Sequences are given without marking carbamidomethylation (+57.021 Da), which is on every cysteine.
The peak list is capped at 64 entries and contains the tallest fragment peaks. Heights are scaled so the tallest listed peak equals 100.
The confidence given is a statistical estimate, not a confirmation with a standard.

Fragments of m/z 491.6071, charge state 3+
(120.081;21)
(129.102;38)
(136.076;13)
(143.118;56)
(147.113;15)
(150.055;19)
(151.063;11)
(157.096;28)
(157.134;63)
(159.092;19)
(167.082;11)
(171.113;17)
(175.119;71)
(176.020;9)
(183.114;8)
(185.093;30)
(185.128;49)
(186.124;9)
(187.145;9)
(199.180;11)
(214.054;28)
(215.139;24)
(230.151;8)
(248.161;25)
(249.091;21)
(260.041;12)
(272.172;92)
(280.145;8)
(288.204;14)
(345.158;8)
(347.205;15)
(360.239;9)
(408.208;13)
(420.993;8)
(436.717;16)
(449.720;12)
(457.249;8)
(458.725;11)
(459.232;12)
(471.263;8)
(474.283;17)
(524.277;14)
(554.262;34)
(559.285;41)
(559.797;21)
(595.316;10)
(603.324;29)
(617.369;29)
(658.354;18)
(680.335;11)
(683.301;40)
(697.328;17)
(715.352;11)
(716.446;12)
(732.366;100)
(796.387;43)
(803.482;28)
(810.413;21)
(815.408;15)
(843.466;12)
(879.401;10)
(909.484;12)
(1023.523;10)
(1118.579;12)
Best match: GILAADESVGTVGKR
Probability: 99%
Other possibilities: -
Modified residues: none
Formula: C62H109N19O22
Theoretical neutral mass: 1471.7995 Da
Precursor mass error: +0.0 ppm
Backbone bonds with an ion: 9 of 14
Precursor neutral mass: 1471.799 Da
Residues whose order the peaks leave open: G1-I2, D6-E7, G10-V12, G13-K14
Fragment matches:
- 272.172: y5-NH3 2+
- 175.119: y1
- 143.118: a2
- 617.369: y6
- 803.482: y8
- 559.797: y11 2+
- 171.113: b2
- 524.277: y10 2+
- 716.446: y7
- 1118.579: y11
- 595.316: y12 2+
- 360.239: y3

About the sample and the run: Proteolytic enzyme: trypsin. The mass spectrometer used for acquisition was Q Exactive HF.